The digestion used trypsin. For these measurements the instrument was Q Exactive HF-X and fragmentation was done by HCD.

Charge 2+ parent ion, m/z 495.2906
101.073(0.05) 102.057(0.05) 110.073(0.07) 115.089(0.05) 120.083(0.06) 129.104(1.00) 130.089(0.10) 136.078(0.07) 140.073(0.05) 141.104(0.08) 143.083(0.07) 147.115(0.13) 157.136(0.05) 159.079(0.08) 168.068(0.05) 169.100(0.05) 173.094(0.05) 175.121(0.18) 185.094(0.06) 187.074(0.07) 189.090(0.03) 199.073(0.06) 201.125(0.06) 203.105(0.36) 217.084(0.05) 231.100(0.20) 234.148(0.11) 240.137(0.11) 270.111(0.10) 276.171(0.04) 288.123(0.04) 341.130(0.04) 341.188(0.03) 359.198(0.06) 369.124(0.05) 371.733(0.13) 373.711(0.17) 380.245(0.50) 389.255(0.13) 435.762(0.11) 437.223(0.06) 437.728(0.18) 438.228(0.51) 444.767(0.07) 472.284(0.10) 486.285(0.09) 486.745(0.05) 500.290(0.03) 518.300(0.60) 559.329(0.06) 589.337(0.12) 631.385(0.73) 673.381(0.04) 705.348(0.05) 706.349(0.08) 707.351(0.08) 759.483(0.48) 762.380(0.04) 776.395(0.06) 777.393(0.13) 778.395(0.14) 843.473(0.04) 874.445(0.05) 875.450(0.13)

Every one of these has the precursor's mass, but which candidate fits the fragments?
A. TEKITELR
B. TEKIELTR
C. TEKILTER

B - TEKIELTR. Matching b and y ions: 9 for A, 11 for B and 9 for C.

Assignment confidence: firm
Marked peaks: 102.06: immonium E, 175.12: y1, 203.11: a2, 231.10: b2, 276.17: y2, 341.19: b3-18, 359.20: b3, 371.73: y6-17^2, 380.25: y6^2, 389.26: y3, 435.76: y7-18^2, 444.77: y7^2, 472.28: b4, 486.29: precursor-18^2, 500.29: y4-18, 518.30: y4, 631.39: y5, 759.48: y6